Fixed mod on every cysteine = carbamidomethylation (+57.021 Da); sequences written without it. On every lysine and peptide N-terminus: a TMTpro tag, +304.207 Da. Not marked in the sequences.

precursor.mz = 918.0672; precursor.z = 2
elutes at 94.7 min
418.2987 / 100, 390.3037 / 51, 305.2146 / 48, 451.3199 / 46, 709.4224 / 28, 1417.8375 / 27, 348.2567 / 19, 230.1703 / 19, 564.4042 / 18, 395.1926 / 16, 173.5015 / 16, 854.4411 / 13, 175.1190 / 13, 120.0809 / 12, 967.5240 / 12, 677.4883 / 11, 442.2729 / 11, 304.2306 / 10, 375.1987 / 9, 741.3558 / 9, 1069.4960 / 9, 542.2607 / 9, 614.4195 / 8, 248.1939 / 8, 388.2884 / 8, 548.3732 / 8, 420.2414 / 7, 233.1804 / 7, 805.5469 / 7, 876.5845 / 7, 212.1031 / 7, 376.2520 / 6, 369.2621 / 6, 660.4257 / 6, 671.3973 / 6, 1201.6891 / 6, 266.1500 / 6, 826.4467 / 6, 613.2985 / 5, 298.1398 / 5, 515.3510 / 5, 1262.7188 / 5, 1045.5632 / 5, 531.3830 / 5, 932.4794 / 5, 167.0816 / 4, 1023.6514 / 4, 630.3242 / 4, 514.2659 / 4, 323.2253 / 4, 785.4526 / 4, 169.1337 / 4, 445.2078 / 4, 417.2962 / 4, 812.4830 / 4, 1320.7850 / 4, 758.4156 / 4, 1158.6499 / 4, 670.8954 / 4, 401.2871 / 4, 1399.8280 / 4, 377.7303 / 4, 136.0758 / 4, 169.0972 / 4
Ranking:
#1 LPPAEFAQLIK | 99%
Modifications: only the fixed ones
Error: -0.8 ppm
Matched intensity: 59%
Order not shown by the fragments: P3-E5
Peak assignments: imm F = 120.0809; internal PA = 169.0972; internal PPA = 266.1500; internal PAE = 298.1398; whole tag = 305.2146; a1 = 390.3037; internal PPAE = 395.1926; b1 = 418.2987; internal PAEF = 445.2078; y1 = 451.3199; b2 = 515.3510; internal PPAEF = 542.2607; y2 = 564.4042; internal PPAEFA = 613.2985; y3 = 677.4883; y10++ = 709.4224; y4 = 805.5469; b5 = 812.4830; y5 = 876.5845; y6 = 1023.6514; b8 = 1158.6499; y9 = 1320.7850; y10-H2O = 1399.8280; y10 = 1417.8375

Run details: The specimen is from Rattus norvegicus. Sample conditions: material: whole brain. The digestion used trypsin. Note that the data were acquired on Orbitrap Fusion with HCD fragmentation.